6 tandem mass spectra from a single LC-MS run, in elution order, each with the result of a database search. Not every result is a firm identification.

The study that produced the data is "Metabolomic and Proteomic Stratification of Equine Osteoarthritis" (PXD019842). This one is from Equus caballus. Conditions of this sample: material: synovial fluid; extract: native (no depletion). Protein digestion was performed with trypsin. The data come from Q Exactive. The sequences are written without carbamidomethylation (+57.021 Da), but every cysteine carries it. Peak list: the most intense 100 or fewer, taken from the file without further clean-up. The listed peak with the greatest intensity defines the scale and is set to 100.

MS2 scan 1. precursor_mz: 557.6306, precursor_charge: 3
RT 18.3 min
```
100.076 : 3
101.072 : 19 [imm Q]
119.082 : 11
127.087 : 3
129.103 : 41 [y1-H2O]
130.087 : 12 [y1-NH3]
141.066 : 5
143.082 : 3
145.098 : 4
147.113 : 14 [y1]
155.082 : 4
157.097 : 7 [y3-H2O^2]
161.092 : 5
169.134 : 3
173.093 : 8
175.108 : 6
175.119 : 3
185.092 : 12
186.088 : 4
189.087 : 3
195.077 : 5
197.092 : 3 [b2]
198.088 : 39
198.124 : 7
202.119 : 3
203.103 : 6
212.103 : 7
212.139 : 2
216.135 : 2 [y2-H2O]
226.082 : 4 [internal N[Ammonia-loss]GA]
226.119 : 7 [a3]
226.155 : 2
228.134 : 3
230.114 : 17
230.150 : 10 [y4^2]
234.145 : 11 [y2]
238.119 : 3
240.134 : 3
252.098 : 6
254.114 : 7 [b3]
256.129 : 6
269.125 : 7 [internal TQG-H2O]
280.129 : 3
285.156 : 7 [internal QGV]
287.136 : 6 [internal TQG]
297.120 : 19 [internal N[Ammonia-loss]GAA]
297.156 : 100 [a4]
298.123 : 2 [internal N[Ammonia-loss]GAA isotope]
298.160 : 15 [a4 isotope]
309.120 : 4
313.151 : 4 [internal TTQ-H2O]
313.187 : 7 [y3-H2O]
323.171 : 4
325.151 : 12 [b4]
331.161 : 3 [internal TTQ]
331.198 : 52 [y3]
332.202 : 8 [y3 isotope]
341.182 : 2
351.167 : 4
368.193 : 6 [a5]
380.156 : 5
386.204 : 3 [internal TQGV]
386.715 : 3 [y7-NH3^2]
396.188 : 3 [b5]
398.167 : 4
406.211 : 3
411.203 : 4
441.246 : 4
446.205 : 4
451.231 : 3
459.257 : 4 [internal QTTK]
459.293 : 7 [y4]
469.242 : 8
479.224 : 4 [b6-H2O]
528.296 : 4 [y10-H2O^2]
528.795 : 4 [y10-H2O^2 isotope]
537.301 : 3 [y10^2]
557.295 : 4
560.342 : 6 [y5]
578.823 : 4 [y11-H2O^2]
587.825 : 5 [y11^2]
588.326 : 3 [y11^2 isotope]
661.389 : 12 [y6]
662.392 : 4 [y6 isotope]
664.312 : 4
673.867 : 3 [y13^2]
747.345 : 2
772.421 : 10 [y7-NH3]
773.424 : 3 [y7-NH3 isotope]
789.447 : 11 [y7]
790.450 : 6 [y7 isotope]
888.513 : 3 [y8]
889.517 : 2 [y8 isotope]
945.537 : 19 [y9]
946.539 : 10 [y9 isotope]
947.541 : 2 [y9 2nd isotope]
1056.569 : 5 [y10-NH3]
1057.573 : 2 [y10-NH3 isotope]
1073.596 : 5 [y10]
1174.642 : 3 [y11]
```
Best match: VN[Ammonia-loss]GAATTQGVQTTKPSK (70%)

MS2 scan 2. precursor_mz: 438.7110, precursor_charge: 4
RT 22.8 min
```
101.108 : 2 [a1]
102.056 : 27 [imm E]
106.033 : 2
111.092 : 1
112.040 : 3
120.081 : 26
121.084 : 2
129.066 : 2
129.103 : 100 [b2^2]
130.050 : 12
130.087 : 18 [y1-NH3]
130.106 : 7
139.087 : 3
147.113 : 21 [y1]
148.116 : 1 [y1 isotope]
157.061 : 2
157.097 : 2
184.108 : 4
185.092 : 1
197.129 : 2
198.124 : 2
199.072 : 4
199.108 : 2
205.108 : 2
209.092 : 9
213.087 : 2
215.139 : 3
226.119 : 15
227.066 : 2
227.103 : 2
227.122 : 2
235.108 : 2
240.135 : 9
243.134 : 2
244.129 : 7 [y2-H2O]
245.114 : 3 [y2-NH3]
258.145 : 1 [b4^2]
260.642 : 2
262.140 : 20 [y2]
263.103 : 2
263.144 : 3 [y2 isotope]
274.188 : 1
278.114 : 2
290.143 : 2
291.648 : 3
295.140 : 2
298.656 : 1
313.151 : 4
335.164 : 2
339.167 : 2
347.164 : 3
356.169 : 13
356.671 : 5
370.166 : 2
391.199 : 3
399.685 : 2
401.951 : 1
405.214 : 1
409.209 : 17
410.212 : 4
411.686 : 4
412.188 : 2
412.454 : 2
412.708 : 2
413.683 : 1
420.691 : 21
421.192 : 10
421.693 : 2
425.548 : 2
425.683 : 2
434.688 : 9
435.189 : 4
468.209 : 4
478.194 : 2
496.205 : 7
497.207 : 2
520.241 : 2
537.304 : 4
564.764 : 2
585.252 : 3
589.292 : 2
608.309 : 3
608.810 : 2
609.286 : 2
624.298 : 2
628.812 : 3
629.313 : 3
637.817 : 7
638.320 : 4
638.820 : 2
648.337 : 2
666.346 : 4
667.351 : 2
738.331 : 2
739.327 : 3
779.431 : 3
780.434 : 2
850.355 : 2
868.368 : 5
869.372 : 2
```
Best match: KKEEDWQQMSAQDK isolated at M+1 (40%)

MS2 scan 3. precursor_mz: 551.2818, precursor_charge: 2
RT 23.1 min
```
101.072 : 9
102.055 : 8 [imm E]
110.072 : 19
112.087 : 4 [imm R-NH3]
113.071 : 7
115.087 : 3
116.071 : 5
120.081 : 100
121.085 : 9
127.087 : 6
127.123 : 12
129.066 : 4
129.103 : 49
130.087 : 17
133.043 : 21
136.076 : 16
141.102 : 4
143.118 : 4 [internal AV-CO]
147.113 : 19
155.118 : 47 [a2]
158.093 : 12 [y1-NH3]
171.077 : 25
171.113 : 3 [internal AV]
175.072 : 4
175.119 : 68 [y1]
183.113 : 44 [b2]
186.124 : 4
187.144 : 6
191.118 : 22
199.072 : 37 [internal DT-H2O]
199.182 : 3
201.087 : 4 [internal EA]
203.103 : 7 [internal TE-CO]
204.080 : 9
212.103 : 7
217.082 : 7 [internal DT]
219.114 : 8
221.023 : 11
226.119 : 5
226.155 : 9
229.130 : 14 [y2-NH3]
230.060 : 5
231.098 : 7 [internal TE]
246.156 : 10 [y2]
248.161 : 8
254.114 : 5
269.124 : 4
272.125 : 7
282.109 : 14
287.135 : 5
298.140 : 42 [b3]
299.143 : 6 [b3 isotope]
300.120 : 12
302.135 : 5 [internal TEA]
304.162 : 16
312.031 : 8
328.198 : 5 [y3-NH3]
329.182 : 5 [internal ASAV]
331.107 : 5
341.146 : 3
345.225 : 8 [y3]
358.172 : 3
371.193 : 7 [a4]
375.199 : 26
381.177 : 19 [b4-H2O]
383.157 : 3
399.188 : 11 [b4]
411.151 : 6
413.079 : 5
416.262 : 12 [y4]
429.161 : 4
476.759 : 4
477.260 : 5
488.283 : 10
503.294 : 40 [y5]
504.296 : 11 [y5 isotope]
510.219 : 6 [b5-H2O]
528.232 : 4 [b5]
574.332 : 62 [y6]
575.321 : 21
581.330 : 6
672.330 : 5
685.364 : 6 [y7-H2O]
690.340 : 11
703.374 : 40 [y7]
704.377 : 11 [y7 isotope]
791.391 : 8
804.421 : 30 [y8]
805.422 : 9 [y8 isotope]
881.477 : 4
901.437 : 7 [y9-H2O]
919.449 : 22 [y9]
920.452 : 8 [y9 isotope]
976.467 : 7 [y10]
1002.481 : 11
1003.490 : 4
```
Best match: [Delta:H(2)C(2)]-VGDTEASAVAR (85%)
Calculated mass: 1100.5462 Da
Error: +2.6 ppm
Bond coverage: 10 of 10
Source protein: Alpha-1-B glycoprotein (A1BG, F6VJR6)
Organism: Equus caballus

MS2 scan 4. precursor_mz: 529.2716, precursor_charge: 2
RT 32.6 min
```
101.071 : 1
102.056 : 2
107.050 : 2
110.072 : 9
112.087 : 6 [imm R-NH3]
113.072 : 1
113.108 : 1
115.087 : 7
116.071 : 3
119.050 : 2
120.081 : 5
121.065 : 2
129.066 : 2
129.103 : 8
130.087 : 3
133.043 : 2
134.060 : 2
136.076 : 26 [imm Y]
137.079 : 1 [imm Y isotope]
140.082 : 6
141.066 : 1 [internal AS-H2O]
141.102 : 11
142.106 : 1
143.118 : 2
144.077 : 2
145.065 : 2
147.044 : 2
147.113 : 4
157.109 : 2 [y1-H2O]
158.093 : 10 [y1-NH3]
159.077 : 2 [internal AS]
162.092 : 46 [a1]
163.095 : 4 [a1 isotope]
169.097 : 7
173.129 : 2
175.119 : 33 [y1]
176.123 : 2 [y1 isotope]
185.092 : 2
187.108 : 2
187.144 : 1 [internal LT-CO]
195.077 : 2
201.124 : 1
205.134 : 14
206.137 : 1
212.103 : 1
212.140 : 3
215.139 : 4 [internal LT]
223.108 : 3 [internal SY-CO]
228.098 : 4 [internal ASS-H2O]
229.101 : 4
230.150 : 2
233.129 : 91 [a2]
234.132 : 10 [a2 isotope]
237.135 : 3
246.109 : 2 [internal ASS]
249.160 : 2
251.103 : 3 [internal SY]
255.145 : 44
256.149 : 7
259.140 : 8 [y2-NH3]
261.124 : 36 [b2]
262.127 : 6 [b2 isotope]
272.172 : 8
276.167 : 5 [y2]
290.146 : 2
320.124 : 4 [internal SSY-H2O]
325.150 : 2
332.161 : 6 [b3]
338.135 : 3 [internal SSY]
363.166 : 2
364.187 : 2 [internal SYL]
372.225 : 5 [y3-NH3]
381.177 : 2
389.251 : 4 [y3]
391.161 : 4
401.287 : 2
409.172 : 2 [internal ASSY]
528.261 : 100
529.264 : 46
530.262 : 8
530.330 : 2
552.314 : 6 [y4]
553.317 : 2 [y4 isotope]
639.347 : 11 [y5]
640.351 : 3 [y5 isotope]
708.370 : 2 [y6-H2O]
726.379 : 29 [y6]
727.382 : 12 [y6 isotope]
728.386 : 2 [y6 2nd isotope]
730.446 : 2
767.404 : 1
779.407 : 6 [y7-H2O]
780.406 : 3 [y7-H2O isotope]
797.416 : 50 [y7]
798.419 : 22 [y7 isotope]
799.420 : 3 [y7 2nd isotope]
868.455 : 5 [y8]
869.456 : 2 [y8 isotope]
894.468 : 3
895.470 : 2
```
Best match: [Delta:H(2)C(2)]-YAASSYLTR (85%)
Calculated mass: 1056.5240 Da
Error: +4.4 ppm
Bond coverage: 8 of 8

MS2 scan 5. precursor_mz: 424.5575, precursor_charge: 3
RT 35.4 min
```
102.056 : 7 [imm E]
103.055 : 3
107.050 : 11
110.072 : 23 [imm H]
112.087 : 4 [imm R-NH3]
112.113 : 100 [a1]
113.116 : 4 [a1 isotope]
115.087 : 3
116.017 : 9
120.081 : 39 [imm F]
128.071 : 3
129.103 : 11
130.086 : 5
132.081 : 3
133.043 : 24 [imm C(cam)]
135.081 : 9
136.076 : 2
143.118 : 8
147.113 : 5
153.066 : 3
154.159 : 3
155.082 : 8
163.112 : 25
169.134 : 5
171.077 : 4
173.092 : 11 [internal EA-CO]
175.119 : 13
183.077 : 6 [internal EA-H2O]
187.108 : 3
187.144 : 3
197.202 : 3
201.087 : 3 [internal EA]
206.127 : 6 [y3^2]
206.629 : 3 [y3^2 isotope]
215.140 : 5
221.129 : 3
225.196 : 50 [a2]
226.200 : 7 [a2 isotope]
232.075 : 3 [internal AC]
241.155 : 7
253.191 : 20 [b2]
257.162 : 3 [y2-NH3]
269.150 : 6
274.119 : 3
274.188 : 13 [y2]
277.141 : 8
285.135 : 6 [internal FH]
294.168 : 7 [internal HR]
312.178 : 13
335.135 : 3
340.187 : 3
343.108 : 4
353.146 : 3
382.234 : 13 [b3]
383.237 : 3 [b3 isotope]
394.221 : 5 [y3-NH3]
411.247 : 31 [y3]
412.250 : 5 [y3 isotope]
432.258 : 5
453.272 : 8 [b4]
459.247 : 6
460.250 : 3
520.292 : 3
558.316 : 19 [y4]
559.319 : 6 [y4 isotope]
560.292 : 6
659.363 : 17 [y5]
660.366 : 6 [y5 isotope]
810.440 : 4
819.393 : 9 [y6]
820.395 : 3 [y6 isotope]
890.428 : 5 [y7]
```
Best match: [Delta:H(2)C(2)]-LLEACTFHRV (90%)
Calculated mass: 1270.6492 Da
Error: +1.1 ppm
Bond coverage: 7 of 9

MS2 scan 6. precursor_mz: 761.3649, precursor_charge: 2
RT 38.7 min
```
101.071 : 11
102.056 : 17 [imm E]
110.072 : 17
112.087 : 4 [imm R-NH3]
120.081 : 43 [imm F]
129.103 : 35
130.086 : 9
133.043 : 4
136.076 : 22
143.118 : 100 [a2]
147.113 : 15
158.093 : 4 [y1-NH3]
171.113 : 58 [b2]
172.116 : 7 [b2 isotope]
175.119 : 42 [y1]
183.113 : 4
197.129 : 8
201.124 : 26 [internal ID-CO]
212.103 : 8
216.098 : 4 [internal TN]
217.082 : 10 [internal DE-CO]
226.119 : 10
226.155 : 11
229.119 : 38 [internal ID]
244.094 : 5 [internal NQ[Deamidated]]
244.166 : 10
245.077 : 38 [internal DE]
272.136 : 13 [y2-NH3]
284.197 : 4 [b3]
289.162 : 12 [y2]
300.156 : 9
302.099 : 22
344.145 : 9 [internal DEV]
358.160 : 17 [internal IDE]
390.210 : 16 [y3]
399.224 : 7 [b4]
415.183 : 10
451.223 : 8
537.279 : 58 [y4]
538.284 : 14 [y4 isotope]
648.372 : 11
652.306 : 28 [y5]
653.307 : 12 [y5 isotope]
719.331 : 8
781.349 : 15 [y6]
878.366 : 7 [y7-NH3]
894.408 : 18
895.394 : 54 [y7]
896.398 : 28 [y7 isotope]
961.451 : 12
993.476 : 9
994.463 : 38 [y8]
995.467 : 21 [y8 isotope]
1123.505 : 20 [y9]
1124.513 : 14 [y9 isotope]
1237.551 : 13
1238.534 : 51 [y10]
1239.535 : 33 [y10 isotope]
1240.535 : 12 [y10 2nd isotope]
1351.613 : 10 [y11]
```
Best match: GLIDEVNQ[Deamidated]DFTNR (98%)
Calculated mass: 1520.7107 Da
Error: +3.0 ppm
Bond coverage: 11 of 12
Source protein: Fibrinogen alpha chain (FGA, A0A3Q2HTG2)
Organism: Equus caballus